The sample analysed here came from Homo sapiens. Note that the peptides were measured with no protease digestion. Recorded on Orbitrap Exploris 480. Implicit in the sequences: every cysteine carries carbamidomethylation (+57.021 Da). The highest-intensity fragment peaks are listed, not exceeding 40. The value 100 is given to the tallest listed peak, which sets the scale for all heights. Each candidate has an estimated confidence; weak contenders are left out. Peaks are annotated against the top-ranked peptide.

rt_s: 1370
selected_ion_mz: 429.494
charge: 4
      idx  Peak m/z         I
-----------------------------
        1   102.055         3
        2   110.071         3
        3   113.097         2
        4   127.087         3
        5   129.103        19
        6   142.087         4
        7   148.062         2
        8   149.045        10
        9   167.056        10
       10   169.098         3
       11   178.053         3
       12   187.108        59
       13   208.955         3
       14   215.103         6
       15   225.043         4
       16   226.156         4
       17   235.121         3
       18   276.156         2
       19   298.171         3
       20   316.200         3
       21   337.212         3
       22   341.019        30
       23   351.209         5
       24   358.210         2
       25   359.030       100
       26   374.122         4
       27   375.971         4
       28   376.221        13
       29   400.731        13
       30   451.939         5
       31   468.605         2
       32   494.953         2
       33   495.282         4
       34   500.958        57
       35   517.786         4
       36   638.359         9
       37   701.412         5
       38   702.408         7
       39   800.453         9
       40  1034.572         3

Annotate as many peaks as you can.
148.062: y(1) +E
276.156: y(2) +K
800.453: y(7)
400.731: y(7)²⁺
1034.572: y(9) +PH
517.786: y(9)²⁺
638.359: y(11)²⁺ +LQ
702.408: y(12)²⁺ +K
468.605: y(12)³⁺
500.958: y(13)³⁺ +P
375.971: y(13)⁴⁺
215.103: b(2) +DV
187.108: a(2)
226.156: int PK
235.121: int PH
701.412: int PKLQPH
102.055: imm(E)
110.071: imm(H)

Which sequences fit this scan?
DVPKLQPHPGLEKKE - 99%